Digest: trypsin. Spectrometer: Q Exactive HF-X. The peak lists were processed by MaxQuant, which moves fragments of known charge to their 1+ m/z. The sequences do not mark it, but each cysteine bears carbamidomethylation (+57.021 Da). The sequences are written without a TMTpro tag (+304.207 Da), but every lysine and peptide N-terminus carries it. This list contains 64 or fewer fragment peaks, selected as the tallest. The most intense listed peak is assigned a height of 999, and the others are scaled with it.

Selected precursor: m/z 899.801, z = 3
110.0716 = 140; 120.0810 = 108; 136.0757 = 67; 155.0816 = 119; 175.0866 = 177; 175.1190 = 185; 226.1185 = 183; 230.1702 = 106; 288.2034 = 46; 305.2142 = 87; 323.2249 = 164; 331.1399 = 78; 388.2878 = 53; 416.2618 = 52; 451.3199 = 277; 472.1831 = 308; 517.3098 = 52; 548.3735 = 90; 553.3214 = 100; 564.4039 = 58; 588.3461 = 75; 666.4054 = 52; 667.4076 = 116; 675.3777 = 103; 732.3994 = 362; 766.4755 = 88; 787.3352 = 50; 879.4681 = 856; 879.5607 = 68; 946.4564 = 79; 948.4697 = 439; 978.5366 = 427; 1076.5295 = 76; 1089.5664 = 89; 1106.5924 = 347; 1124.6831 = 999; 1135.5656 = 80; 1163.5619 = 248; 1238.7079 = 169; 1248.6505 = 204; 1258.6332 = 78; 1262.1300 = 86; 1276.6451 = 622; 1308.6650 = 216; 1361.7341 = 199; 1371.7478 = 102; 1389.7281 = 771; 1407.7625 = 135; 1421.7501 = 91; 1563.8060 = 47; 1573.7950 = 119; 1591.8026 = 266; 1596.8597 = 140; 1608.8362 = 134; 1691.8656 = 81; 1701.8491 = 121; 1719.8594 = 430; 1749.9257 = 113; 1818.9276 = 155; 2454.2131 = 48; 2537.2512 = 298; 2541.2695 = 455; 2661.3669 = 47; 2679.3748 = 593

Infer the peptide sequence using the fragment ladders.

The precursor ion (m/z 899.801, charge 3+) has a neutral mass of 2696.381 Da.

We read the y series from the C-terminus, starting from water plus a proton (19.018):
y1 175.1190: +156.1012 = R
y? 416.2618: +241.1428 = maybe L/I + Q; order not shown
y? 517.3098: +101.0480 = T
y? 588.3461: +71.0363 = A
y? 675.3777: +87.0316 = S
y? 732.3994: +57.0217 = G
y? 879.4681: +147.0687 = F
y? 978.5366: +99.0685 = V
y? 1106.5924: +128.0558 = Q
y? 1308.6650: +202.0726 = maybe A + M, or D + S; order not shown
y? 1421.7501: +113.0851 = L/I
y? 1749.9257: +328.1756 = a gap of unknown composition
Last y -> MH+ (whole peptide): 947.46 = a gap of unknown composition

b fragments, read from the N-terminus, starting with one proton (1.007):
b? 948.4697: +947.4624 = a gap of unknown composition
b? 1076.5295: +128.0598 = Q
b? 1163.5619: +87.0324 = S
b? 1276.6451: +113.0832 = L/I
b? 1389.7281: +113.0830 = L/I
b? 1591.8026: +202.0745 = maybe A + M, or D + S; order not shown
b? 1719.8594: +128.0568 = Q
b? 1818.9276: +99.0682 = V

Putting the steps together: {947.4624}QSLL{202.0745}QVFGSAT{241.1428}R. This is not a full sequence. L = Leu or Ile.

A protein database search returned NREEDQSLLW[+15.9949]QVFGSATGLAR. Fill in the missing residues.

- [+304.2071]-NREED: calculated 947.463, observed 947.4624
- W[+15.9949]: calculated 202.074, observed 202.0745
- GLA: calculated 241.143, observed 241.1428
Peptide mass: 2696.384 Da (calculated).

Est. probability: 90%
Explained peaks: 120.0810 = immonium F; 175.1190 = y1; 305.2142 = cleaved tag; 331.1399 = int. W[+15.9949]Q; 416.2618 = y4; 517.3098 = y5; 588.3461 = y6; 675.3777 = y7; 732.3994 = y8; 879.4681 = y9; 948.4697 = b5; 978.5366 = y10; 1076.5295 = b6; 1089.5664 = y11-NH3; 1106.5924 = y11; 1135.5656 = a7; 1163.5619 = b7; 1248.6505 = a8; 1258.6332 = b8-H2O; 1276.6451 = b8; 1308.6650 = y12; 1361.7341 = a9; 1389.7281 = b9; 1421.7501 = y13; 1563.8060 = a10; 1573.7950 = b10-H2O; 1591.8026 = b10; 1691.8656 = a11; 1701.8491 = b11-H2O; 1719.8594 = b11; 1749.9257 = y16; 1818.9276 = b12